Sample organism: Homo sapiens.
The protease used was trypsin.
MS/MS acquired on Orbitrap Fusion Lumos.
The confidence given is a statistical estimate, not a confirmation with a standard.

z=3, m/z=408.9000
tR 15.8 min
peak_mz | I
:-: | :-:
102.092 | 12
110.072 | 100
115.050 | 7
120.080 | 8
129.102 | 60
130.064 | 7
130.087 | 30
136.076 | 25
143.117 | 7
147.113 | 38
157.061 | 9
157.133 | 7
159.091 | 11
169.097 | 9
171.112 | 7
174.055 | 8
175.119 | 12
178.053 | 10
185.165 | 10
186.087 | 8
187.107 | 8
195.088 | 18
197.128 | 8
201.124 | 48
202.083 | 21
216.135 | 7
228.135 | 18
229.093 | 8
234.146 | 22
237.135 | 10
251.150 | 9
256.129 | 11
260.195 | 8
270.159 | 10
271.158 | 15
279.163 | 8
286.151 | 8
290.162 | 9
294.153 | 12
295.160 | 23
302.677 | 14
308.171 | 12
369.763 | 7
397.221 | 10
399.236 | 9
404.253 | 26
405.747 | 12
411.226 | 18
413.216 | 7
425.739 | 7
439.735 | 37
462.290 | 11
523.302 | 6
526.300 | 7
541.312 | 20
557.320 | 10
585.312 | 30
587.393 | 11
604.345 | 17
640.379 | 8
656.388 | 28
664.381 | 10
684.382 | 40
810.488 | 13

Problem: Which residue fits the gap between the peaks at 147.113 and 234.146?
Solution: Taking the difference yields 87.033, in agreement with serine (S), residue mass 87.032.

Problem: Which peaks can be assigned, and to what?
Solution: 147.113 -> y1 | 234.146 -> y2 | 404.253 -> y4 | 541.312 -> y5 | 271.158 -> y5^2+ | 640.379 -> y6 | 286.151 -> b2 | 399.236 -> b3 | 585.312 -> b4 | 684.382 -> b5 | 411.226 -> b6^2+ | 439.735 -> b7^2+ | 129.102 -> y1-18 | 130.087 -> y1-17 | 216.135 -> y2-18 | 523.302 -> y5-18 | 557.320 -> a4 | 656.388 -> a5 | 143.117 -> internal GL-28 | 171.112 -> internal GL | 195.088 -> internal HG | 201.124 -> internal LS | 237.135 -> internal VH | 308.171 -> internal HGL | 110.072 -> imm. H | 159.091 -> imm. W

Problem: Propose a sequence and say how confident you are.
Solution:
1. ERLWVHGLSK - firm, 99%

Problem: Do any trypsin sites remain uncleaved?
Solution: Cleavage did not occur after R2; the total is 1.